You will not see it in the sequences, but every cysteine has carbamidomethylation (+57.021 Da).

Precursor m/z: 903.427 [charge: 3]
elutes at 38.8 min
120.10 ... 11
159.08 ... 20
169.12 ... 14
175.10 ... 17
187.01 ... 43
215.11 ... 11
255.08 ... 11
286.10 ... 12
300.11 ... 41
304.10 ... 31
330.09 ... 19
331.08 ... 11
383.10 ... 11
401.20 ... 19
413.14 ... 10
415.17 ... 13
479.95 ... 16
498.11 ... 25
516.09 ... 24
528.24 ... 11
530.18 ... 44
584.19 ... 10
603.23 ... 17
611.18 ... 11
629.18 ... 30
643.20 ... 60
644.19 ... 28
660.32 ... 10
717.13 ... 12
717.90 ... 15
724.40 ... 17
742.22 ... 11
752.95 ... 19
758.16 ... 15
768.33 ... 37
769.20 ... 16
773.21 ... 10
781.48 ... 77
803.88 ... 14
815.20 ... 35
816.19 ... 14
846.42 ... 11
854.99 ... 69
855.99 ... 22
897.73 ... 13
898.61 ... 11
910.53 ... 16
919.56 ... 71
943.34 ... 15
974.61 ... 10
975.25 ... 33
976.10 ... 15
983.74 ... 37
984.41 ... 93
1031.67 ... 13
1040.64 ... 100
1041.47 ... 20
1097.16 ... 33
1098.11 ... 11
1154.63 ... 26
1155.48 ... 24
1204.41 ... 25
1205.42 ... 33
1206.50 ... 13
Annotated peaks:
- 120.10: imm(F)
- 159.08: a2+
- 175.10: y1+
- 187.01: b2+
- 286.10: y2-H2O+
- 300.11: b3+
- 304.10: y2+
- 383.10: b4-H2O+
- 401.20: b4+
- 498.11: b5-H2O+
- 516.09: b5+
- 530.18: y4+
- 611.18: b6-H2O+
- 629.18: b6+
- 643.20: y5+
- 644.19: y5+ M+1
- 660.32: y12++
- 717.13: y13++
- 742.22: b7+
- 752.95: y14++ or b14++
- 758.16: y6+
- 781.48: y15++ or b15++
- 803.88: y22+++
- 815.20: y7+
- 816.19: y7+ M+1
- 854.99: y16++
- 919.56: y17++
- 943.34: y8+
- 984.41: y18++
- 1040.64: y19++
- 1097.16: y20++
- 1154.63: y21++
- 1204.41: y11+ or b11+
- 1205.42: y22++
Candidate sequences:
* DALTDLLEEFGANDGGFKGDLPEER, firm
Modified residues: none; Elemental formula: C117H178N30O44; Calculated mass: 2707.2613 Da; Source protein: LD15002p (Pur-alpha, Q95RR6); Residues: 173-197; Species: Drosophila melanogaster; Stretches of unproven order: D1-A2, F10-A12, D14-F17, P22-E23

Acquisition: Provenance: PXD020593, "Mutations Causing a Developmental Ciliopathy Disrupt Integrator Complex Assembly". The study's record names Drosophila melanogaster and Homo sapiens. Recorded for this sample: strain: S2. The sample was digested using trypsin. Spectra were acquired on Orbitrap Fusion. Expect fragment mass errors of up to 0.5 m/z.